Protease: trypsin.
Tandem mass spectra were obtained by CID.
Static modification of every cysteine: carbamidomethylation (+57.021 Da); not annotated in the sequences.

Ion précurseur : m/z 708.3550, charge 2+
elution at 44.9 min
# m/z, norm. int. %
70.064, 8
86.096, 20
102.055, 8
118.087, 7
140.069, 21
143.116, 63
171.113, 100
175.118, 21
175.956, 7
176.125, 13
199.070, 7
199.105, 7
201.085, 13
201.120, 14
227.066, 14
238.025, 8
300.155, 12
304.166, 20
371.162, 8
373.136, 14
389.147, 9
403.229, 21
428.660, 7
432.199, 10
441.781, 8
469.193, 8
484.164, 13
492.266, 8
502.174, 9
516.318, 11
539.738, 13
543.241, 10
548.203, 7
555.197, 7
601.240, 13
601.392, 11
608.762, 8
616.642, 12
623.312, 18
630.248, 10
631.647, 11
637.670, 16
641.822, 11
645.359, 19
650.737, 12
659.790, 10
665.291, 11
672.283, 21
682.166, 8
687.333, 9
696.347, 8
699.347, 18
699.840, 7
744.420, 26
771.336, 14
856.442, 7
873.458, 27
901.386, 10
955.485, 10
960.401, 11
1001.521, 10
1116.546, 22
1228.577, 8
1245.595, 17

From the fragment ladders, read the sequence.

Precursor m/z 708.3550 at 2+ works out to 1414.695 Da neutral mass.

The y series goes from the C-terminus, and its starting value is water plus a proton (19.018):
y1 175.118: +156.100 = R
y2 304.166: +129.048 = E
y3 403.229: +99.063 = V
y4 516.318: +113.089 = L/I
y5 645.359: +129.041 = E
y6 744.420: +99.061 = V
y7 873.458: +129.038 = E
y8 1001.521: +128.063 = Q
y9 1116.546: +115.025 = D
y10 1245.595: +129.049 = E
Difference between MH+ and the last y ion: 170.11 = a gap (could be A + V, or G + L/I, in either order)

b series (read from the N-terminus; start 1.007, a proton):
b2 171.113: +170.106 = a gap (could be A + V, or G + L/I, in either order)
b3 300.155: +129.042 = E
b5 543.241: +243.086 = a gap (could be D + Q, or E + N, or G + W, in either order)
b6 672.283: +129.042 = E

That gives [170.106 Da]EDQEVELVER; these steps do not settle the rest. Any L could be I.

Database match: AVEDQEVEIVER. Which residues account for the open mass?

170.106 Da is AV, whose residues add up to 170.106.
The peptide's calculated mass is 1414.694 Da.

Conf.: 0.99
Ions assigned:
- 175.118: y1
- 304.166: y2
- 403.229: y3
- 516.318: y4
- 645.359: y5
- 744.420: y6
- 873.458: y7
- 1001.521: y8
- 1116.546: y9
- 1245.595: y10
- 623.312: y10++
- 171.113: b2
- 300.155: b3
- 543.241: b5
- 672.283: b6
- 856.442: y7-NH3
- 492.266: y8-H2O++
- 1228.577: y10-NH3
- 143.116: a2
- 699.347: p-H2O++
- 699.840: p-NH3++
- 373.136: int(EDQ)
- 502.174: int(EDQE)
- 86.096: imm(L/I)
- 102.055: imm(E)